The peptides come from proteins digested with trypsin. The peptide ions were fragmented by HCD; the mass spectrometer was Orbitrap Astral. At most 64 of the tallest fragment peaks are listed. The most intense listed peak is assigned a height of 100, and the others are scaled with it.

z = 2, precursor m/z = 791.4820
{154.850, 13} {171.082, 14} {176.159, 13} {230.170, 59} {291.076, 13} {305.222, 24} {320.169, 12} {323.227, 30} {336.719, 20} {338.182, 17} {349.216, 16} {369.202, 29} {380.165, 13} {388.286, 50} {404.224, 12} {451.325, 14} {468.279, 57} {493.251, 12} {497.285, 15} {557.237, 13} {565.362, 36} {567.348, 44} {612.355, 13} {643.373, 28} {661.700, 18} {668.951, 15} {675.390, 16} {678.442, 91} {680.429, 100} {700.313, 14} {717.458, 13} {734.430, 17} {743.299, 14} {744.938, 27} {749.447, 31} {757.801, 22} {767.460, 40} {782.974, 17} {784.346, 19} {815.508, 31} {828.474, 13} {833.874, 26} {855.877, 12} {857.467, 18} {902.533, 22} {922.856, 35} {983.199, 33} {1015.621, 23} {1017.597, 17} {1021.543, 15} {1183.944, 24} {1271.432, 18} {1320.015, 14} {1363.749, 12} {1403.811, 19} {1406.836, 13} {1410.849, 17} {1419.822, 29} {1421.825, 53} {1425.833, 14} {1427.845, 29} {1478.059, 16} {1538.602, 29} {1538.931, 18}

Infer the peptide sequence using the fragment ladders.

The precursor at m/z 791.4820 with charge 2+ has a neutral mass of 1580.949 Da.

Beginning at water plus a proton (19.018), read the y ions from the C-terminus:
y1 451.325: +432.307 = K(+304.21)
y2 565.362: +114.037 = N
y3 678.442: +113.080 = L/I
y4 815.508: +137.066 = H
y5 902.533: +87.025 = S
y6 1015.621: +113.088 = L/I
From the final y ion to the whole peptide (MH+): 566.34 = maybe V + Y, after taking off the terminal +304.21; order not shown

Stepping through the b ions from the N-terminus, beginning from a proton (1.007):
b1 468.279: +467.272 = Y with the terminal +304.21
b2 567.348: +99.069 = V
b3 680.429: +113.081 = L/I
b4 767.460: +87.031 = S
b6 1017.597: +250.137 = maybe H + L/I; order not shown
Taking water and the last b ion from MH+ leaves 546.35 = maybe K(+304.21) + N; order not shown

matched_peptide = [+304.2071]-YVISHLNK[+304.2071]; calculated_mass = 1580.954 Da. Telling L from I takes more than these masses.

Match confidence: firm
Annotation:
320.169	ISH-18 internal
338.182	ISH internal
451.325	y1
468.279	b1
565.362	y2
567.348	b2
678.442	y3
680.429	b3
749.447	b4-18
767.460	b4
782.974	precursor-17^2+
815.508	y4
902.533	y5
1015.621	y6
1017.597	b6